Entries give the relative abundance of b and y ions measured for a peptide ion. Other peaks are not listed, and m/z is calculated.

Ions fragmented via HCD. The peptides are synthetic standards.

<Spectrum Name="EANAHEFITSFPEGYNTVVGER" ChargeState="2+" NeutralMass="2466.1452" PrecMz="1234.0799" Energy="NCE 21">
<ions>
<pt mz="175.119" intensity="9" label="y1"/>
<pt mz="361.183" intensity="27" label="y3"/>
<pt mz="460.251" intensity="14" label="y4"/>
<pt mz="523.226" intensity="18" label="b5"/>
<pt mz="652.269" intensity="23" label="b6"/>
<pt mz="774.410" intensity="9" label="y7"/>
<pt mz="799.337" intensity="23" label="b7"/>
<pt mz="912.421" intensity="41" label="b8"/>
<pt mz="994.495" intensity="18" label="y9"/>
<pt mz="1013.469" intensity="14" label="b9"/>
<pt mz="1041.500" intensity="14" label="y18++"/>
<pt mz="1077.019" intensity="5" label="y19++"/>
<pt mz="1082.503" intensity="5" label="b20++"/>
<pt mz="1100.501" intensity="18" label="b10"/>
<pt mz="1134.040" intensity="9" label="y20++"/>
<pt mz="1220.591" intensity="100" label="y11"/>
<pt mz="1247.569" intensity="36" label="b11"/>
<pt mz="1367.659" intensity="32" label="y12"/>
<pt mz="1454.691" intensity="18" label="y13"/>
<pt mz="1473.664" intensity="9" label="b13"/>
<pt mz="1555.739" intensity="36" label="y14"/>
<pt mz="1668.823" intensity="14" label="y15"/>
<pt mz="1815.891" intensity="14" label="y16"/>
</ions>
</Spectrum>

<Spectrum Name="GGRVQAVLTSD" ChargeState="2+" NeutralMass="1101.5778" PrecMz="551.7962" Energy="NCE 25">
<ions>
<pt mz="134.045" intensity="8" label="y1"/>
<pt mz="221.077" intensity="69" label="y2"/>
<pt mz="271.151" intensity="1" label="b3"/>
<pt mz="322.124" intensity="42" label="y3"/>
<pt mz="334.696" intensity="8" label="b7++"/>
<pt mz="370.220" intensity="1" label="b4"/>
<pt mz="391.238" intensity="14" label="b8++"/>
<pt mz="435.209" intensity="24" label="y4"/>
<pt mz="441.761" intensity="26" label="b9++"/>
<pt mz="485.277" intensity="5" label="b10++"/>
<pt mz="498.278" intensity="9" label="b5"/>
<pt mz="534.277" intensity="13" label="y5"/>
<pt mz="569.315" intensity="11" label="b6"/>
<pt mz="605.314" intensity="2" label="y6"/>
<pt mz="668.384" intensity="73" label="b7"/>
<pt mz="781.468" intensity="100" label="b8"/>
<pt mz="882.516" intensity="64" label="b9"/>
<pt mz="969.548" intensity="3" label="b10"/>
</ions>
</Spectrum>

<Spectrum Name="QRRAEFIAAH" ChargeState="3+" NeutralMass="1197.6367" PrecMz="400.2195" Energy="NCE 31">
<ions>
<pt mz="156.077" intensity="100" label="y1"/>
<pt mz="221.138" intensity="3" label="b3++"/>
<pt mz="227.114" intensity="11" label="y2"/>
<pt mz="256.656" intensity="1" label="b4++"/>
<pt mz="298.151" intensity="10" label="y3"/>
<pt mz="321.178" intensity="17" label="b5++"/>
<pt mz="394.712" intensity="17" label="b6++"/>
<pt mz="411.235" intensity="6" label="y4"/>
<pt mz="451.254" intensity="33" label="b7++"/>
<pt mz="486.772" intensity="93" label="b8++"/>
<pt mz="522.291" intensity="64" label="b9++"/>
<pt mz="558.303" intensity="2" label="y5"/>
<pt mz="901.500" intensity="1" label="b7"/>
<pt mz="972.537" intensity="2" label="b8"/>
</ions>
</Spectrum>

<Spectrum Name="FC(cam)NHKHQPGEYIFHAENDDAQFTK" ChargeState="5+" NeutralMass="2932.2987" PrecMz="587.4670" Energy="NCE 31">
<ions>
<pt mz="147.113" intensity="64" label="y1"/>
<pt mz="198.118" intensity="5" label="y3++"/>
<pt mz="248.160" intensity="65" label="y2"/>
<pt mz="262.147" intensity="5" label="y4++"/>
<pt mz="297.666" intensity="6" label="y5++"/>
<pt mz="308.106" intensity="16" label="b2"/>
<pt mz="369.503" intensity="5" label="b9+++"/>
<pt mz="395.229" intensity="100" label="y3"/>
<pt mz="412.517" intensity="7" label="b10+++"/>
<pt mz="412.693" intensity="2" label="y7++"/>
<pt mz="422.149" intensity="4" label="b3"/>
<pt mz="476.714" intensity="52" label="b7++"/>
<pt mz="523.287" intensity="53" label="y4"/>
<pt mz="553.751" intensity="11" label="b9++"/>
<pt mz="559.208" intensity="7" label="b4"/>
<pt mz="594.325" intensity="73" label="y5"/>
<pt mz="599.276" intensity="23" label="b14+++"/>
<pt mz="618.272" intensity="54" label="b10++"/>
<pt mz="622.955" intensity="17" label="b15+++"/>
<pt mz="638.284" intensity="8" label="y11++"/>
<pt mz="661.302" intensity="7" label="y17+++"/>
<pt mz="665.969" intensity="37" label="b16+++"/>
<pt mz="687.303" intensity="22" label="b5"/>
<pt mz="699.804" intensity="49" label="b11++"/>
<pt mz="703.989" intensity="37" label="y18+++"/>
<pt mz="709.352" intensity="23" label="y6"/>
<pt mz="742.325" intensity="65" label="b18+++"/>
<pt mz="756.346" intensity="22" label="b12++"/>
<pt mz="768.360" intensity="6" label="y13++"/>
<pt mz="780.668" intensity="54" label="b19+++"/>
<pt mz="804.347" intensity="17" label="b20+++"/>
<pt mz="824.378" intensity="11" label="y7"/>
<pt mz="829.880" intensity="24" label="b13++"/>
<pt mz="898.410" intensity="20" label="b14++"/>
<pt mz="933.928" intensity="6" label="b15++"/>
<pt mz="938.421" intensity="4" label="y8"/>
<pt mz="952.421" intensity="31" label="b7"/>
<pt mz="1275.560" intensity="4" label="y11"/>
</ions>
</Spectrum>

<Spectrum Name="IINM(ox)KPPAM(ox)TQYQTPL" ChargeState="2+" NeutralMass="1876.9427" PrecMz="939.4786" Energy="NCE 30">
<ions>
<pt mz="227.175" intensity="8" label="b2"/>
<pt mz="229.155" intensity="100" label="y2"/>
<pt mz="330.202" intensity="20" label="y3"/>
<pt mz="341.218" intensity="12" label="b3"/>
<pt mz="488.254" intensity="8" label="b4"/>
<pt mz="565.291" intensity="1" label="b10++"/>
<pt mz="616.349" intensity="9" label="b5"/>
<pt mz="629.320" intensity="4" label="b11++"/>
<pt mz="710.852" intensity="4" label="b12++"/>
<pt mz="713.401" intensity="2" label="b6"/>
<pt mz="774.881" intensity="2" label="b13++"/>
<pt mz="825.405" intensity="3" label="b14++"/>
<pt mz="881.491" intensity="2" label="b8"/>
<pt mz="1028.527" intensity="4" label="b9"/>
<pt mz="1257.633" intensity="6" label="b11"/>
<pt mz="1262.609" intensity="7" label="y11"/>
<pt mz="1420.696" intensity="4" label="b12"/>
<pt mz="1548.755" intensity="3" label="b13"/>
<pt mz="1649.803" intensity="4" label="b14"/>
</ions>
</Spectrum>

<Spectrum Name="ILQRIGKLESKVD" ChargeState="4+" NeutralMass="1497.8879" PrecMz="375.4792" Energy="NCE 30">
<ions>
<pt mz="134.045" intensity="28" label="y1"/>
<pt mz="227.175" intensity="4" label="b2"/>
<pt mz="233.113" intensity="12" label="y2"/>
<pt mz="345.687" intensity="6" label="y6++"/>
<pt mz="361.208" intensity="8" label="y3"/>
<pt mz="382.228" intensity="4" label="y10+++"/>
<pt mz="405.271" intensity="25" label="b7++"/>
<pt mz="409.735" intensity="2" label="y7++"/>
<pt mz="424.914" intensity="41" label="y11+++"/>
<pt mz="438.245" intensity="6" label="y8++"/>
<pt mz="448.240" intensity="29" label="y4"/>
<pt mz="462.609" intensity="100" label="y12+++"/>
<pt mz="494.787" intensity="3" label="y9++"/>
<pt mz="511.335" intensity="7" label="b4"/>
<pt mz="572.838" intensity="6" label="y10++"/>
<pt mz="577.283" intensity="20" label="y5"/>
<pt mz="636.867" intensity="18" label="y11++"/>
<pt mz="690.367" intensity="15" label="y6"/>
<pt mz="809.536" intensity="3" label="b7"/>
</ions>
</Spectrum>

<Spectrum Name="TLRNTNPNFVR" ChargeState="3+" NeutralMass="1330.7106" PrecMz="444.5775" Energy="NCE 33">
<ions>
<pt mz="175.119" intensity="74" label="y1"/>
<pt mz="215.139" intensity="8" label="b2"/>
<pt mz="274.187" intensity="18" label="y2"/>
<pt mz="316.679" intensity="32" label="y5++"/>
<pt mz="371.240" intensity="6" label="b3"/>
<pt mz="421.256" intensity="51" label="y3"/>
<pt mz="485.283" intensity="8" label="b4"/>
<pt mz="535.299" intensity="65" label="y4"/>
<pt mz="586.331" intensity="22" label="b5"/>
<pt mz="632.352" intensity="100" label="y5"/>
<pt mz="700.374" intensity="73" label="b6"/>
</ions>
</Spectrum>

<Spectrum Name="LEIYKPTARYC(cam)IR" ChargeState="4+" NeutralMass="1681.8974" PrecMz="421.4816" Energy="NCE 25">
<ions>
<pt mz="175.119" intensity="4" label="y1"/>
<pt mz="243.134" intensity="22" label="b2"/>
<pt mz="346.183" intensity="7" label="y8+++"/>
<pt mz="356.218" intensity="2" label="b3"/>
<pt mz="388.882" intensity="7" label="y9+++"/>
<pt mz="419.721" intensity="2" label="y6++"/>
<pt mz="443.236" intensity="13" label="y10+++"/>
<pt mz="470.245" intensity="5" label="y7++"/>
<pt mz="480.931" intensity="72" label="y11+++"/>
<pt mz="518.771" intensity="100" label="y8++"/>
<pt mz="519.281" intensity="50" label="b4"/>
<pt mz="523.945" intensity="64" label="y12+++"/>
<pt mz="582.819" intensity="45" label="y9++"/>
<pt mz="664.351" intensity="49" label="y10++"/>
</ions>
</Spectrum>

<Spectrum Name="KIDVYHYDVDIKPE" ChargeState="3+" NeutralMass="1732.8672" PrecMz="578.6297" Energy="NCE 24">
<ions>
<pt mz="148.060" intensity="3" label="y1"/>
<pt mz="242.186" intensity="11" label="b2"/>
<pt mz="245.113" intensity="100" label="y2"/>
<pt mz="357.213" intensity="7" label="b3"/>
<pt mz="373.208" intensity="8" label="y3"/>
<pt mz="378.706" intensity="30" label="b6++"/>
<pt mz="456.282" intensity="3" label="b4"/>
<pt mz="460.237" intensity="16" label="b7++"/>
<pt mz="486.292" intensity="25" label="y4"/>
<pt mz="489.743" intensity="7" label="y8++"/>
<pt mz="517.751" intensity="29" label="b8++"/>
<pt mz="558.272" intensity="5" label="y9++"/>
<pt mz="567.285" intensity="15" label="b9++"/>
<pt mz="601.319" intensity="12" label="y5"/>
<pt mz="619.345" intensity="7" label="b5"/>
<pt mz="624.798" intensity="49" label="b10++"/>
<pt mz="639.804" intensity="7" label="y10++"/>
<pt mz="681.340" intensity="12" label="b11++"/>
<pt mz="689.338" intensity="8" label="y11++"/>
<pt mz="700.388" intensity="14" label="y6"/>
<pt mz="745.388" intensity="19" label="b12++"/>
<pt mz="746.851" intensity="44" label="y12++"/>
<pt mz="756.404" intensity="15" label="b6"/>
<pt mz="803.393" intensity="42" label="y13++"/>
<pt mz="815.415" intensity="18" label="y7"/>
<pt mz="978.478" intensity="10" label="y8"/>
<pt mz="1248.589" intensity="3" label="b10"/>
<pt mz="1361.674" intensity="7" label="b11"/>
</ions>
</Spectrum>

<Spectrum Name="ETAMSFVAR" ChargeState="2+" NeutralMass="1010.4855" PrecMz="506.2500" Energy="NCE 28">
<ions>
<pt mz="175.119" intensity="4" label="y1"/>
<pt mz="231.098" intensity="7" label="b2"/>
<pt mz="246.156" intensity="12" label="y2"/>
<pt mz="302.135" intensity="8" label="b3"/>
<pt mz="345.224" intensity="16" label="y3"/>
<pt mz="355.686" intensity="5" label="y6++"/>
<pt mz="492.293" intensity="33" label="y4"/>
<pt mz="579.325" intensity="100" label="y5"/>
<pt mz="710.365" intensity="34" label="y6"/>
<pt mz="781.403" intensity="39" label="y7"/>
<pt mz="882.450" intensity="3" label="y8"/>
</ions>
</Spectrum>

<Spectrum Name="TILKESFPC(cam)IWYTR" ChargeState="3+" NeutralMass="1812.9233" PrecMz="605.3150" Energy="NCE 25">
<ions>
<pt mz="175.119" intensity="3" label="y1"/>
<pt mz="215.139" intensity="27" label="b2"/>
<pt mz="276.167" intensity="6" label="y2"/>
<pt mz="313.158" intensity="8" label="y4++"/>
<pt mz="328.223" intensity="3" label="b3"/>
<pt mz="369.700" intensity="5" label="y5++"/>
<pt mz="410.234" intensity="2" label="b7++"/>
<pt mz="439.230" intensity="32" label="y3"/>
<pt mz="456.318" intensity="1" label="b4"/>
<pt mz="458.761" intensity="5" label="b8++"/>
<pt mz="498.242" intensity="100" label="y7++"/>
<pt mz="538.776" intensity="6" label="b9++"/>
<pt mz="571.776" intensity="3" label="y8++"/>
<pt mz="585.361" intensity="2" label="b5"/>
<pt mz="595.318" intensity="2" label="b10++"/>
<pt mz="625.309" intensity="91" label="y4"/>
<pt mz="672.393" intensity="7" label="b6"/>
<pt mz="688.358" intensity="3" label="b11++"/>
<pt mz="738.393" intensity="38" label="y5"/>
<pt mz="743.861" intensity="8" label="y11++"/>
<pt mz="800.403" intensity="50" label="y12++"/>
<pt mz="819.461" intensity="32" label="b7"/>
<pt mz="898.424" intensity="16" label="y6"/>
<pt mz="995.477" intensity="22" label="y7"/>
<pt mz="1076.544" intensity="12" label="b9"/>
<pt mz="1189.629" intensity="6" label="b10"/>
<pt mz="1229.577" intensity="2" label="y9"/>
<pt mz="1358.620" intensity="3" label="y10"/>
</ions>
</Spectrum>